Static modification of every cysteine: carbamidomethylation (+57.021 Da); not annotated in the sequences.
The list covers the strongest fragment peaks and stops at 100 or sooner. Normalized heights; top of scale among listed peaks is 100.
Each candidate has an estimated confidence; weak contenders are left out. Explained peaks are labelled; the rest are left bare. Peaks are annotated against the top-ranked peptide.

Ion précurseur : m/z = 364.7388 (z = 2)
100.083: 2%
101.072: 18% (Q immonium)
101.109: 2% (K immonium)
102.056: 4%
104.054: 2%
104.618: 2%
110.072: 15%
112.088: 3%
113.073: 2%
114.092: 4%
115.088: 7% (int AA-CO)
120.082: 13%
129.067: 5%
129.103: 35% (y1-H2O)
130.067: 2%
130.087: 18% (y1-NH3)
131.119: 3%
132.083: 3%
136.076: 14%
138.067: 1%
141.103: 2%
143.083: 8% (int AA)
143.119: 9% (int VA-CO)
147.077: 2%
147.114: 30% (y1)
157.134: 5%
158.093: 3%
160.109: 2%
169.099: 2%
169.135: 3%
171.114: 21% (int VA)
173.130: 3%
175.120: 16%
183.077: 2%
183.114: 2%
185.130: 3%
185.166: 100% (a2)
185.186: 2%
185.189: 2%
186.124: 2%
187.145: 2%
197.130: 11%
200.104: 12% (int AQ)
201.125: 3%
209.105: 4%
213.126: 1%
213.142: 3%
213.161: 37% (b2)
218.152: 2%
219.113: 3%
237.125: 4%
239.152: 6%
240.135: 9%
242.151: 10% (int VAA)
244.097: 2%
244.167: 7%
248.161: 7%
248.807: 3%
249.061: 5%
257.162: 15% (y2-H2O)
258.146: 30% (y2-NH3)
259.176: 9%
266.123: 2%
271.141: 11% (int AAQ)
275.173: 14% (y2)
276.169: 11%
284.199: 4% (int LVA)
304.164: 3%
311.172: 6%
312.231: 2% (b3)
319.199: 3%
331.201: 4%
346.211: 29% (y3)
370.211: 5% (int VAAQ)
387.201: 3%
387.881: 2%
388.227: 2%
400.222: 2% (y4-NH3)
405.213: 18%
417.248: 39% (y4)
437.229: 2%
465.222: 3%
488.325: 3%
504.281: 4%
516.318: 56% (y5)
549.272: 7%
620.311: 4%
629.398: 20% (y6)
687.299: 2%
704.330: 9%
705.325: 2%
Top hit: VLVAAQK
Confidence: 0.99
Mods: none
Formula: C33H61N9O9
Theoretical neutral mass: 727.4592 Da
Bond coverage: 6 of 6
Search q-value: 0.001
Protein match: Protein GVP36 (CAALFM_C111120CA, Q59WJ7)
Measured neutral mass: 727.463 Da
Order not shown by the fragments: none

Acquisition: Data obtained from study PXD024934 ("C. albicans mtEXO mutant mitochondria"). The specimen is from Candida albicans. Digestion protease: trypsin. The mass spectrometer used was LTQ Orbitrap Elite, with HCD as the fragmentation method.